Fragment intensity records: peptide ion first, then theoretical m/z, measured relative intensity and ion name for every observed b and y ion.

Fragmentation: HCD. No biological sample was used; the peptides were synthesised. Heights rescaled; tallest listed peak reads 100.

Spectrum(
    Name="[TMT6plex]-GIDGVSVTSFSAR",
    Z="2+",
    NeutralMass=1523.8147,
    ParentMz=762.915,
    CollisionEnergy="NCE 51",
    mz=[175.1190, 246.1561, 287.1917, 333.1881, 400.2757, 480.2565, 515.3027, 567.2885, 572.3242, 668.3362, 671.3926, 758.4246, 767.4046, 854.4366, 857.4930, 1010.5266],
    i=[84, 12, 81, 7, 23, 9, 100, 6, 100, 3, 45, 35, 3, 2, 5, 7],
    assignment=["y1", "y2", "b1", "y3", "b2", "y4", "b3", "y5", "b4", "y6", "b5", "b6", "y7", "y8", "b7", "y10"]
)

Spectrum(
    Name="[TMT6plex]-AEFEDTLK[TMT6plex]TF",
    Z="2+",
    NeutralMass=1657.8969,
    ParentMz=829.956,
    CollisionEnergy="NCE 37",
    mz=[267.1339, 301.2073, 430.2499, 577.3184, 624.3918, 696.8924, 706.3609, 737.4759, 747.4162, 821.3879, 838.5236, 922.4355, 953.5505, 1035.5197, 1082.5931, 1229.6615, 1358.7041],
    i=[2, 70, 99, 28, 46, 58, 33, 19, 17, 100, 49, 39, 18, 28, 14, 18, 13],
    assignment=["y2", "b1", "b2", "b3", "y3", "b8^2", "b4", "y4", "b9^2", "b5", "y5", "b6", "y6", "b7", "y7", "y8", "y9"]
)

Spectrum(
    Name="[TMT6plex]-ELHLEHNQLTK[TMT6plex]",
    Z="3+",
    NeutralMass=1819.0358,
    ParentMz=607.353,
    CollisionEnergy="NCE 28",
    mz=[305.1815, 359.2128, 361.7236, 376.2757, 416.7581, 426.2448, 472.2969, 477.3234, 485.2876, 494.7743, 549.8089, 551.7958, 590.4075, 606.3509, 609.3558, 615.8251, 672.3671, 718.4661, 722.4398, 722.8909, 731.4224, 832.5090, 851.4824, 969.5679, 988.5413],
    i=[7, 6, 5, 22, 7, 14, 9, 77, 72, 54, 14, 79, 63, 12, 26, 100, 48, 41, 16, 5, 3, 53, 49, 4, 9],
    assignment=["b3^2", "b1", "b4^2", "y1", "y5^2", "b5^2", "b2", "y2", "y6^2", "b6^2", "y7^2", "b7^2", "y3", "y8^2", "b3", "b8^2", "b9^2", "y4", "b4", "b10^2", "y10^2", "y5", "b5", "y6", "b6"]
)

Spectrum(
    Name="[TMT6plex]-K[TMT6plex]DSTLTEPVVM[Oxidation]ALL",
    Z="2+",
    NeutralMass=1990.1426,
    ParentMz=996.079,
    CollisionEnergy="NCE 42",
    mz=[245.1860, 587.4281, 617.3582, 665.8846, 702.4550, 715.4188, 764.9530, 789.4871, 890.5347, 1003.6188, 1104.6665, 1233.7091, 1330.7618, 1429.8303],
    i=[4, 12, 100, 85, 24, 29, 5, 6, 13, 15, 10, 20, 3, 2],
    assignment=["y2", "b1", "b7^2", "b8^2", "b2", "b9^2", "b10^2", "b3", "b4", "b5", "b6", "b7", "b8", "b9"]
)

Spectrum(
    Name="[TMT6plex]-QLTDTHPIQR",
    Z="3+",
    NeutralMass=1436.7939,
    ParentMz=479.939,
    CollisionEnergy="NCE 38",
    mz=[175.1190, 257.1608, 303.1775, 325.6903, 358.2288, 376.2141, 416.2616, 463.2507, 471.3128, 513.3143, 572.3605, 650.3733, 687.3875, 751.4210, 788.4351],
    i=[12, 10, 8, 5, 16, 2, 8, 2, 11, 100, 6, 3, 43, 2, 17],
    assignment=["y1", "y4^2", "y2", "y5^2", "b1", "y6^2", "y3", "b6^2", "b2", "y4", "b3", "y5", "b4", "y6", "b5"]
)

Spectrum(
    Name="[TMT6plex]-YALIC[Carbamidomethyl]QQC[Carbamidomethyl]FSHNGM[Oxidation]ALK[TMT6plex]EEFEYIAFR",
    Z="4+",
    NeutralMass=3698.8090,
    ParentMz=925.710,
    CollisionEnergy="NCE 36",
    mz=[175.1190, 322.1874, 393.2336, 464.2707, 506.3085, 577.3547, 669.3719, 690.4388, 780.9166, 819.3919, 837.4587, 850.4694, 872.9772, 876.4134, 945.4828, 946.4949, 975.0056, 978.5280, 1032.0271, 1065.5099, 1074.5255, 1100.5565, 1106.5865, 1144.0726, 1203.5681, 1217.6068, 1266.6172, 1297.6221, 1413.6857, 1500.7177],
    i=[19, 6, 17, 19, 5, 69, 17, 100, 10, 8, 14, 44, 27, 12, 15, 9, 11, 33, 14, 11, 16, 12, 28, 11, 14, 8, 27, 13, 11, 17],
    assignment=["y1", "y2", "b1", "b2", "y4", "b3", "y5", "b4", "y10^2", "b11^2", "y11^2", "b5", "y12^2", "b12^2", "y7", "y13^2", "y14^2", "b6", "y15^2", "b22^3", "y8", "y16^2", "b7", "y17^2", "y9", "y18^2", "b8", "y19^2", "b9", "b10"]
)

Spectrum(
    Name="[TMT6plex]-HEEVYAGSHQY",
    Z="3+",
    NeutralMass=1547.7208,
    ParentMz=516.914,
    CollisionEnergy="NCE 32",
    mz=[182.0812, 184.1182, 248.6395, 310.1397, 313.1608, 331.6483, 362.6950, 367.2291, 413.1799, 444.2267, 447.1987, 479.7452, 496.2717, 508.2560, 534.2307, 591.2521, 620.3014, 625.3143, 662.2892, 724.3827, 825.3526, 887.4460, 924.4210, 1015.5046, 1102.5366],
    i=[2, 2, 13, 5, 74, 2, 34, 23, 3, 5, 13, 2, 22, 2, 5, 31, 1, 100, 49, 65, 35, 6, 5, 1, 3],
    assignment=["y1", "b1^2", "b2^2", "y2", "b3^2", "y6^2", "b4^2", "b1", "y7^2", "b5^2", "y3", "b6^2", "b2", "b7^2", "y4", "y5", "b9^2", "b3", "y6", "b4", "y7", "b5", "y8", "b7", "b8"]
)

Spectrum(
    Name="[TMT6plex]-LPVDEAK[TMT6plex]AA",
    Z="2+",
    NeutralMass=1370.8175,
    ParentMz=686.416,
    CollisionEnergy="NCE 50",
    mz=[343.2543, 440.3070, 518.3500, 539.3754, 589.3871, 654.4024, 718.4297, 783.4450, 833.4566, 854.4821, 932.5250, 1029.5778],
    i=[100, 17, 26, 6, 20, 27, 17, 9, 10, 3, 3, 6],
    assignment=["b1", "b2", "y3", "b3", "y4", "b4", "y5", "b5", "y6", "b6", "y7", "y8"]
)

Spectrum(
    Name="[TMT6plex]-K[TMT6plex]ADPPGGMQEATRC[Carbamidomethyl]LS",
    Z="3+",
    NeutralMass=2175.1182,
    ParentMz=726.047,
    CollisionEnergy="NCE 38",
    mz=[294.2177, 329.7362, 387.2497, 435.7761, 541.3240, 702.3239, 707.3505, 773.4922, 964.4517, 1209.5350, 1306.5879, 1403.6406],
    i=[2, 1, 100, 2, 1, 2, 2, 5, 1, 2, 2, 12],
    assignment=["b1^2", "b2^2", "b3^2", "b4^2", "b7^2", "y13^2", "y6", "b3", "y8", "y11", "y12", "y13"]
)

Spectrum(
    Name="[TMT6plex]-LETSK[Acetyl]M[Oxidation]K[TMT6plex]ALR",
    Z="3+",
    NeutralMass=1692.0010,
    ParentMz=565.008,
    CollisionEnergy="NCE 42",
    mz=[175.1190, 288.2030, 343.2543, 358.7527, 359.2401, 472.2969, 573.3445, 660.3766, 667.8914, 675.8843, 703.4099, 716.4980, 759.9519, 830.4821],
    i=[100, 9, 35, 20, 17, 46, 21, 25, 4, 2, 5, 2, 2, 12],
    assignment=["y1", "y2", "b1", "y4^2", "y3", "b2", "b3", "b4", "b7^2", "y9^2", "b8^2", "y4", "b9^2", "b5"]
)

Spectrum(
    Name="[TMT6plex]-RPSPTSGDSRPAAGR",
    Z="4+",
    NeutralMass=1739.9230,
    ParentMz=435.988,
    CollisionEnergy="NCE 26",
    mz=[357.7039, 424.2282, 471.2674, 487.2441, 514.2722, 586.2944],
    i=[100, 7, 9, 2, 100, 2],
    assignment=["y7^2", "b10^3", "y5", "y10^2", "b8^2", "y12^2"]
)

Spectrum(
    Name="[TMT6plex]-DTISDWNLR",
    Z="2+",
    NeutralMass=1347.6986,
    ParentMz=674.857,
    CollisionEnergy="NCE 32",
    mz=[175.1190, 345.1971, 446.2448, 559.3289, 588.3253, 646.3609, 761.3879, 790.3842, 903.4683, 947.4672, 1004.5160, 1061.5101, 1174.5941],
    i=[25, 19, 12, 12, 81, 6, 100, 12, 6, 12, 25, 25, 12],
    assignment=["y1", "b1", "b2", "b3", "y4", "b4", "b5", "y6", "y7", "b6", "y8", "b7", "b8"]
)